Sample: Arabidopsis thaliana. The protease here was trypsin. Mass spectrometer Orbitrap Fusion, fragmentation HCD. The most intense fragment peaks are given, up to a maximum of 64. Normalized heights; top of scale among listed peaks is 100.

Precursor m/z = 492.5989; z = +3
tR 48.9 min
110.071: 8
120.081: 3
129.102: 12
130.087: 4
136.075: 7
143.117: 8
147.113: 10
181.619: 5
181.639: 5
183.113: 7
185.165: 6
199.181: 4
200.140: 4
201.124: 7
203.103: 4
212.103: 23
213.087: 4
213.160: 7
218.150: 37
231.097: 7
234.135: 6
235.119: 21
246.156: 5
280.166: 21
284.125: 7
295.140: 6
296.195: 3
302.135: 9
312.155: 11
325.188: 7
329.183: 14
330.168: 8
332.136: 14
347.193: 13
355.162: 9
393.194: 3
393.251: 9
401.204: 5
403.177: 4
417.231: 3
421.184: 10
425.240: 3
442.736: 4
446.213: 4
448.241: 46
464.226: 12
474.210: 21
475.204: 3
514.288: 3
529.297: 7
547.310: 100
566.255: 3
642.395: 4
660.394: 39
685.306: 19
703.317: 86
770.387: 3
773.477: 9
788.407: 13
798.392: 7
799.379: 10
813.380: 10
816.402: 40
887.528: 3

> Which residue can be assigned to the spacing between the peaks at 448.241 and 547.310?
Taking the difference yields 99.069, in agreement with valine (V), residue mass 99.068.

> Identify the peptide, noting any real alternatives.
1) HPDAAPNLIVTEAK - 99%

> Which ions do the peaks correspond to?
* 110.071 = Imm-H
* 129.102 = y_1-H2O
* 130.087 = y_1-NH3
* 147.113 = y_1
* 185.165 = internal IV-CO
* 200.140 = y_2-H2O
* 201.124 = y_2-NH3
* 203.103 = internal TE-CO
* 212.103 = internal PN
* 213.087 = internal PD
* 213.160 = internal IV
* 218.150 = y_2
* 231.097 = internal TE
* 235.119 = b_2
* 284.125 = internal PDA
* 295.140 = b_6++
* 302.135 = internal TEA
* 325.188 = internal PNL
* 329.183 = y_3-H2O
* 330.168 = y_3-NH3
* 332.136 = b_3-H2O
* 347.193 = y_3
* 355.162 = internal PDAA
* 401.204 = internal VTEA
* 403.177 = b_4-H2O
* 421.184 = b_4
* 448.241 = y_4
* 474.210 = b_5-H2O
* 529.297 = y_5-H2O
* 547.310 = y_5
* 566.255 = internal PDAAPN
* 660.394 = y_6
* 685.306 = b_7-H2O
* 703.317 = b_7
* 773.477 = y_7
* 788.407 = a_8
* 798.392 = b_8-H2O
* 799.379 = b_8-NH3
* 816.402 = b_8
* 887.528 = y_8

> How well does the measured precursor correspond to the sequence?
The theoretical value, m/z 492.5999, yields a relative error of -2.1 ppm.

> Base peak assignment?
m/z 547.310 corresponds to y_5, i.e. the last 5 residues (VTEAK), charge 1+.

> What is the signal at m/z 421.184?
What appears at m/z 421.184 is b_4, namely the first 4 residues (HPDA), charge 1+.

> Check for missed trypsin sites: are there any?
Zero missed sites.